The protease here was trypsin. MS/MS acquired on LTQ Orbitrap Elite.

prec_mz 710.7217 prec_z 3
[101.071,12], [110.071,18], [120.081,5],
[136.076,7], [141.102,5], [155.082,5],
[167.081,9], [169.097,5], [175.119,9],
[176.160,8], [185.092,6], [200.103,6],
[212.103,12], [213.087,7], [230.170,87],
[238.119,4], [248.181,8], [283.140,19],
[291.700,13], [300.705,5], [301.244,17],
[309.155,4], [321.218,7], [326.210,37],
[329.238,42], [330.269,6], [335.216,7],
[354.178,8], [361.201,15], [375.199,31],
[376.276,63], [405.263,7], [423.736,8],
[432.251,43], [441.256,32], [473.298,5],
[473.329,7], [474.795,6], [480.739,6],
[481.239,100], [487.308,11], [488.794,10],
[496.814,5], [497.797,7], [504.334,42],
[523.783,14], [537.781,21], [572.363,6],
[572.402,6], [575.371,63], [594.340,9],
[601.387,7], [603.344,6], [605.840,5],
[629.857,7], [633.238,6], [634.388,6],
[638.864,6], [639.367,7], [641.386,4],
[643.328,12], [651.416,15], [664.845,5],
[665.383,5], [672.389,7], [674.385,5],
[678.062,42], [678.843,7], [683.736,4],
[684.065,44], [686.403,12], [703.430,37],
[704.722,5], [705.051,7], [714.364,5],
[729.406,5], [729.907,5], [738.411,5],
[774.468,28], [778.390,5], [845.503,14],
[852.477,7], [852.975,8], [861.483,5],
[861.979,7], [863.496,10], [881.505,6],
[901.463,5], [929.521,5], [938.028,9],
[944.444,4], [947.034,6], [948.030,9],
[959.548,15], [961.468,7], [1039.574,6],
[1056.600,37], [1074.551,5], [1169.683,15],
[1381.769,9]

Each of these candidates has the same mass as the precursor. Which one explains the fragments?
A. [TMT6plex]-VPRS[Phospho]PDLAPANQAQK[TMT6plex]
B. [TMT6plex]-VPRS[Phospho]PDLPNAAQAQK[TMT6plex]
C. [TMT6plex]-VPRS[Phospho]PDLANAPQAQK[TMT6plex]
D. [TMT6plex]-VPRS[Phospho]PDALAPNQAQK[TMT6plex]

Which one? B, [TMT6plex]-VPRS[Phospho]PDLPNAAQAQK[TMT6plex]. Matches among the b and y ions: 17 for A, 22 for B, 17 for C and 14 for D.

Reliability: firm, 99%
Identified fragments: 481.239 b6^2, 230.170 cleaved tag, 376.276 y1, 575.371 y3, 432.251 b6-98^2, 504.334 y2, 678.062 prec-98^3, 329.238 b1, 703.430 y4, 1056.600 y8, 326.210 b4-98^2, 375.199 b4^2, 774.468 y5, 537.781 b7^2, 283.140 int. PNA, 301.244 a1, 651.416 b4-98, 959.548 y7, 1169.683 y9, 845.503 y6, 291.700 b3^2, 212.103 int. PN, 686.403 y4-17, 101.071 imm. Q, 643.328 b9^2, 487.308 y2-17, 863.496 b6-98, 488.794 b7-98^2, 1381.769 y11, 594.340 b9-98^2, 852.975 y14-98^2 iso1, 354.178 int. PNAA, 678.843 b10^2, 961.468 b6, 629.857 b10-98^2, 705.051 prec-17^3, 213.087 int. PD, 852.477 y14-98^2, 200.103 int. AQ, 185.092 int. PD-28, 1039.574 y8-17, 633.238 int. PRS[Phospho]PD, 901.463 y14^2, 665.383 b11-98^2, 1074.551 b7, 729.907 b12-98^2 iso1, 714.364 b11^2, 778.390 b12^2, 729.406 b12-98^2, 704.722 prec-18^3, 944.444 b6-17